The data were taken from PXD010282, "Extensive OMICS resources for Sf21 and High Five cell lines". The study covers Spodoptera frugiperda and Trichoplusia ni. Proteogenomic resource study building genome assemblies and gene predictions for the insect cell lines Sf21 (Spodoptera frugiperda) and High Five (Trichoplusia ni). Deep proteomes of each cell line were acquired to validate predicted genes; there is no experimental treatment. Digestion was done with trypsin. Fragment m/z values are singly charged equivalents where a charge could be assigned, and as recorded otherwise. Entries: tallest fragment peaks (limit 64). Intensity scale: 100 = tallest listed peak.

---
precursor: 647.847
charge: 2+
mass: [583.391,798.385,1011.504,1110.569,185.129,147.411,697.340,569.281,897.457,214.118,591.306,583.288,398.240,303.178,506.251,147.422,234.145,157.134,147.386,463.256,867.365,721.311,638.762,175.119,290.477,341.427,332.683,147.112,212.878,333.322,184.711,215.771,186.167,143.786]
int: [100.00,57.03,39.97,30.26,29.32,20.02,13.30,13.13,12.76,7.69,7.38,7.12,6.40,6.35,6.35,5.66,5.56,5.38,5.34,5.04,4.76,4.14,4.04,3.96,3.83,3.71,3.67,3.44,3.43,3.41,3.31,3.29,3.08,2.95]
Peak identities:
y1: 175.12
y2: 303.18
y4: 569.28
y5: 697.34
y6: 798.39
y7: 897.46
y8: 1011.50
y8^2+: 506.25
y9: 1110.57
y10^2+: 591.31
b2: 185.13
b4: 398.24
a2: 157.13
int(VN): 214.12
Likeliest peptide: IAVNVTQHEQR
Conf.: 0.99
Alternatives: n/a
Modifications: none
Theoretical neutral mass: 1293.6789 Da
Matched intensity: 55%
Order taken from the database: H8-E9